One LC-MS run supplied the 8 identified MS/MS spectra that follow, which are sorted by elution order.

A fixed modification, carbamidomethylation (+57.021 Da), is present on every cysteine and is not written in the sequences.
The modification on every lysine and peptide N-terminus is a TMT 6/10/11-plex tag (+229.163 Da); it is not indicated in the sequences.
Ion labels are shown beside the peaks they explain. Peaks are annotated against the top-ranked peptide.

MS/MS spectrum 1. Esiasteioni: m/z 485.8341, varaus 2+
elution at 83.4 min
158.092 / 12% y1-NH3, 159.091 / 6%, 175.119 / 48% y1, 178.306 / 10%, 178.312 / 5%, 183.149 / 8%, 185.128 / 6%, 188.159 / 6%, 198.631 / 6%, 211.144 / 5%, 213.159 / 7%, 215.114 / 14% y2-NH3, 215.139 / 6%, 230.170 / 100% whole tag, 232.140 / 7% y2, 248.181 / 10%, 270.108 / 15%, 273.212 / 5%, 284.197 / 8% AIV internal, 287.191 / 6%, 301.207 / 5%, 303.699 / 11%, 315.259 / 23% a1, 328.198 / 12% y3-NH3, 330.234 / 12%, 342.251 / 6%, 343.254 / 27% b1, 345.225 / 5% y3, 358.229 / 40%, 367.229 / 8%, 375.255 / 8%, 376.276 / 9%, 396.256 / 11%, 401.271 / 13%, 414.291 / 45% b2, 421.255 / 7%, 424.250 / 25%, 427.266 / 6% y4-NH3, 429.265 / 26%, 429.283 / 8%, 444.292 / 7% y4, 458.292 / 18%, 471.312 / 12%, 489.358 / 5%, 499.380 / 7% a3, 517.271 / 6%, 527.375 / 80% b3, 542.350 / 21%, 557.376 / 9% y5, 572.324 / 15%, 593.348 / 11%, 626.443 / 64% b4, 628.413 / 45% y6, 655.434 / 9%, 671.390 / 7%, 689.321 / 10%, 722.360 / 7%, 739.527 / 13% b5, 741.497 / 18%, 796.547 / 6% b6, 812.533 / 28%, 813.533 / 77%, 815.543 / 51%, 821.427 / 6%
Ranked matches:
  IAIVLGR	very strong, 99%

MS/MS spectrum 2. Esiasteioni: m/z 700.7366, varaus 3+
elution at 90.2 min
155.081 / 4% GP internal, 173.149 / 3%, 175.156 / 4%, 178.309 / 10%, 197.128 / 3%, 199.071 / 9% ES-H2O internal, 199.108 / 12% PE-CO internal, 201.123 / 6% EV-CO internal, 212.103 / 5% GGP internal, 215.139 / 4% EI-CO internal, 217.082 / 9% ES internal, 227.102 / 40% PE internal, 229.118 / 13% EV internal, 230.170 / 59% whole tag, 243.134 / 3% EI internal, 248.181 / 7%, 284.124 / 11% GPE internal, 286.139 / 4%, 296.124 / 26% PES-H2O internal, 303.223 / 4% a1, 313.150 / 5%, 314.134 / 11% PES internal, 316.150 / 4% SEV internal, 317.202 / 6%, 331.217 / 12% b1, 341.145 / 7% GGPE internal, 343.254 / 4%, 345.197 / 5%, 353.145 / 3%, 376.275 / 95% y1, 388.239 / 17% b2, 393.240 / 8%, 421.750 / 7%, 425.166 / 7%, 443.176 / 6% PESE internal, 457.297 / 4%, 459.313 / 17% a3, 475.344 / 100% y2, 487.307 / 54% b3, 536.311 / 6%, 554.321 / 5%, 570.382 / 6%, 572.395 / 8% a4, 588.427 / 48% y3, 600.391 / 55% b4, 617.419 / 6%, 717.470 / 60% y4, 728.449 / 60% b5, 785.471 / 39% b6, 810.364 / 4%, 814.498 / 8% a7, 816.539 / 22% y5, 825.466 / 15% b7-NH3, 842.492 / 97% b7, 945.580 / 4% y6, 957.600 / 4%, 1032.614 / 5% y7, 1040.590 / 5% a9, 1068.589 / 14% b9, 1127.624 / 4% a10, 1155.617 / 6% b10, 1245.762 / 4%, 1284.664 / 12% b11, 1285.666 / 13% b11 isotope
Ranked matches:
  TGVLQGGPESEVEIVK	very strong, 99%

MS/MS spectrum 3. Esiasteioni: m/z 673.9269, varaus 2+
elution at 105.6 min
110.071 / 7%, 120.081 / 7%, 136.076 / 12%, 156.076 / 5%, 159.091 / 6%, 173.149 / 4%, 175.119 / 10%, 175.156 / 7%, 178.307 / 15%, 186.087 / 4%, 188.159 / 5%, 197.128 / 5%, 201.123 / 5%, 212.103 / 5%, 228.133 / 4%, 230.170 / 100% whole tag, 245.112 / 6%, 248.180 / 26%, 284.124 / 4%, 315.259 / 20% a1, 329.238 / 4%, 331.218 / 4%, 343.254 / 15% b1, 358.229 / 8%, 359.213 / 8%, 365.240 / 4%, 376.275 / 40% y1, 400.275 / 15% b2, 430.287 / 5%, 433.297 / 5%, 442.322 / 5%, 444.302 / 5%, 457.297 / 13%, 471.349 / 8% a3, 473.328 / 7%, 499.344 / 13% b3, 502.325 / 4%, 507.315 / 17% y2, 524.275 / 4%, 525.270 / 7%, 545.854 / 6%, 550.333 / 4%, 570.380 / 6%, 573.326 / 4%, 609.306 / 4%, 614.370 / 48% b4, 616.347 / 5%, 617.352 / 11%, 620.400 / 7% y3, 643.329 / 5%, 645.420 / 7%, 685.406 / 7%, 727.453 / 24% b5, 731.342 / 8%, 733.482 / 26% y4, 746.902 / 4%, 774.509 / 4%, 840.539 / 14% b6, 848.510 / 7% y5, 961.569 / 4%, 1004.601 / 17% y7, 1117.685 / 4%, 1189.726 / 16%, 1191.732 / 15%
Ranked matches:
  IGVDLIMK	very strong, 99%

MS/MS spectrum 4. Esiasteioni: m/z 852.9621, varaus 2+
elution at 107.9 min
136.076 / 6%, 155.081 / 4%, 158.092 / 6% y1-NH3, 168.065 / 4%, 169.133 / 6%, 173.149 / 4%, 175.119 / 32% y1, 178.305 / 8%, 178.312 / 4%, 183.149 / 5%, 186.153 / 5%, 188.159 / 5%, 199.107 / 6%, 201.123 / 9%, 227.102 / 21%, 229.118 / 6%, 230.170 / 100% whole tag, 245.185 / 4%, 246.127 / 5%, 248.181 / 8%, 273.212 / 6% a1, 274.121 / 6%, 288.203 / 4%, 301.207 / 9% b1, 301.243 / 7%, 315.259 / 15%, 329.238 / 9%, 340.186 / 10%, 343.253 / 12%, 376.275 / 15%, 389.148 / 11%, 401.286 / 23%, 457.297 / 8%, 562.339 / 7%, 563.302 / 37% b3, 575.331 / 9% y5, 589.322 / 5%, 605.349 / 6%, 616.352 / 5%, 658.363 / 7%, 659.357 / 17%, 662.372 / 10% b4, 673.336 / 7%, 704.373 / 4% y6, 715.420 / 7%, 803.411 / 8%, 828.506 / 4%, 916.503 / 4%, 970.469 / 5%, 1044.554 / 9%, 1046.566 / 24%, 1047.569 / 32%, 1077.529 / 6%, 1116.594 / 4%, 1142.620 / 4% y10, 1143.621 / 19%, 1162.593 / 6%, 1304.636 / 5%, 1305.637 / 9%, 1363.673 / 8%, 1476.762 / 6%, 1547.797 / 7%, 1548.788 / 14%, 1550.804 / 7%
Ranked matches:
  AFDVPIEEGPVFR	very strong, 99%

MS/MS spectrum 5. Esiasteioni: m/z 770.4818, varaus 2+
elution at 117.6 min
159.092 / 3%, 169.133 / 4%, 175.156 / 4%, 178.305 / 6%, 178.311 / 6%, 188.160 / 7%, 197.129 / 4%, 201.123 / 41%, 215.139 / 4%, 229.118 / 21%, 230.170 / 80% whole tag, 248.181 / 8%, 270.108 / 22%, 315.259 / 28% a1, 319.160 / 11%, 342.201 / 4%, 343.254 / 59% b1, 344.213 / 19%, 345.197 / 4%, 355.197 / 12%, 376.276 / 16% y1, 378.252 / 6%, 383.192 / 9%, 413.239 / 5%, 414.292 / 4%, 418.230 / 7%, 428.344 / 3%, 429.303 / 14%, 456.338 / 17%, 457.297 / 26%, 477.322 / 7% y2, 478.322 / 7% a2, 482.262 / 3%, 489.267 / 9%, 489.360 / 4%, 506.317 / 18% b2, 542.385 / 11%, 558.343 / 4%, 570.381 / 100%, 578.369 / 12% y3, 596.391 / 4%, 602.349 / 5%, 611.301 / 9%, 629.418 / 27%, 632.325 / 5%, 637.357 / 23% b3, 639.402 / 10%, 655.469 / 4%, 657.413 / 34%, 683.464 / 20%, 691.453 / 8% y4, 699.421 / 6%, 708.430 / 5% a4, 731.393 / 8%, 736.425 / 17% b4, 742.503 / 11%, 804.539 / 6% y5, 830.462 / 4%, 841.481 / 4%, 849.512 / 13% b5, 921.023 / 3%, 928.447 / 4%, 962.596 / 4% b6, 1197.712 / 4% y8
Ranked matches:
  LYMVLITTK	very strong, 99%

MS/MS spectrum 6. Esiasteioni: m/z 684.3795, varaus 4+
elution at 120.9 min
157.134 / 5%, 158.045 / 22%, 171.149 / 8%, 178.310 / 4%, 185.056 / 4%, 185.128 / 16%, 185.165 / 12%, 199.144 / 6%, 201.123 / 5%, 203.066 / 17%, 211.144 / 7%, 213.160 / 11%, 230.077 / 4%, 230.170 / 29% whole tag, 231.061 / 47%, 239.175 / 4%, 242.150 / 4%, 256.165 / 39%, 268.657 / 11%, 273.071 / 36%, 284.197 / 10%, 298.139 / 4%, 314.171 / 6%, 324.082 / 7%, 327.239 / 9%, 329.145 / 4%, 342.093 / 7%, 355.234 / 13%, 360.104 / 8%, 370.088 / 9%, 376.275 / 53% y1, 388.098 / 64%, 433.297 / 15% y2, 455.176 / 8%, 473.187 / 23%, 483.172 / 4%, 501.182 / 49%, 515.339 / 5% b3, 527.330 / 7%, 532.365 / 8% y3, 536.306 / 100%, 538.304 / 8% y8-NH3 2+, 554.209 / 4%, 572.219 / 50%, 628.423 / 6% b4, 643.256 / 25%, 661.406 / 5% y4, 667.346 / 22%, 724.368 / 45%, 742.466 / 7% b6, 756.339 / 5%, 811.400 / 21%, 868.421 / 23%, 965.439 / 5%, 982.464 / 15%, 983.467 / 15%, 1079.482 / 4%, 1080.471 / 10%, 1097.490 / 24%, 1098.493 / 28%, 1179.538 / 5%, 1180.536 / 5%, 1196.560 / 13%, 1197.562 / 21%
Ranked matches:
  LATLGGSQALGLDSEIGNFEVGK	strong, 90%

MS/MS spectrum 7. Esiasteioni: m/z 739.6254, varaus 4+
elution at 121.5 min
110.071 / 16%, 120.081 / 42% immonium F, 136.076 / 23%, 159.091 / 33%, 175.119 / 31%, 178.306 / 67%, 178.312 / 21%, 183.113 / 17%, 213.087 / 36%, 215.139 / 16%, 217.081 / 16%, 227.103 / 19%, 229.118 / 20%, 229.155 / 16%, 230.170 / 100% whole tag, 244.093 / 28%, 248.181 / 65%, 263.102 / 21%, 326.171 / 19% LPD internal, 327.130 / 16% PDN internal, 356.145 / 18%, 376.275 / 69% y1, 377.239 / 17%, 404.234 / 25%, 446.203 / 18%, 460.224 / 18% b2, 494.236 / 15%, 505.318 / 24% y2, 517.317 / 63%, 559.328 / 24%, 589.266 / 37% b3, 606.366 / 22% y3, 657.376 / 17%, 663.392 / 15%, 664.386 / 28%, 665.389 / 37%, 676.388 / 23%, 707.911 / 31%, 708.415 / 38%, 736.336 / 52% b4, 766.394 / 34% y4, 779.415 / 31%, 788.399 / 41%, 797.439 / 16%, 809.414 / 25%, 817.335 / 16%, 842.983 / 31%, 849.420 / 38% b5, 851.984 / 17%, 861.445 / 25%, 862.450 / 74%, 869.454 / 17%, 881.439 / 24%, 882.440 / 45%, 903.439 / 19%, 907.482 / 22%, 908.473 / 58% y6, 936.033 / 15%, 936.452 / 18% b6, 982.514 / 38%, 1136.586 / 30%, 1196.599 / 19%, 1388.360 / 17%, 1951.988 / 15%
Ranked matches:
  DDEFLSNGQLLPDNFIAACTEK	strong, 90%

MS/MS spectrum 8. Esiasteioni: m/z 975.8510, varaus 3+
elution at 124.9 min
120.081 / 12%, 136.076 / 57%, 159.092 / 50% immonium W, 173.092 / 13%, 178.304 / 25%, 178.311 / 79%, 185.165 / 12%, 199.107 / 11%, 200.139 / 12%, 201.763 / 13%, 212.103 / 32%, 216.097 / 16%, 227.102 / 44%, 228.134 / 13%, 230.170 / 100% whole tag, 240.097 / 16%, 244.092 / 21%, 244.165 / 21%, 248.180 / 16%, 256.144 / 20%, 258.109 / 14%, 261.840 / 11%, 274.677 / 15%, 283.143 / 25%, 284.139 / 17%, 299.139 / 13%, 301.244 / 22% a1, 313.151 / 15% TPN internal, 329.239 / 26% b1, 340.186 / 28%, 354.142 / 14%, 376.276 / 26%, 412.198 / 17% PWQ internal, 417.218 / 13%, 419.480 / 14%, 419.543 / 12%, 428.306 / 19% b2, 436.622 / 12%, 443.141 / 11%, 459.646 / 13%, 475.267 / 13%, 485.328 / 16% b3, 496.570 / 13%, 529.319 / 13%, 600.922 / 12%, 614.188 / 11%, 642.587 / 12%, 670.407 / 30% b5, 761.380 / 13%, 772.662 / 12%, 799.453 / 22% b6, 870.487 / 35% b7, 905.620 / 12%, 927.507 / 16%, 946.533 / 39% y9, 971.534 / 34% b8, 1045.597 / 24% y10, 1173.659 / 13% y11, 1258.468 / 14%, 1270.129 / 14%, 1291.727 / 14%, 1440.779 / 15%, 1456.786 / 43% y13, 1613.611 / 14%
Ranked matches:
  VVGGQEATPNTWPWQVSLQVLSSGR	strong, 90%

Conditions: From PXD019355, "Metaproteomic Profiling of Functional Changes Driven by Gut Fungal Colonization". Sample source (organism): Mus musculus. Experimental condition: material: jejunal tissue. Protease for the digest: trypsin. The spectra come from Orbitrap Fusion Lumos, and fragmentation was by HCD.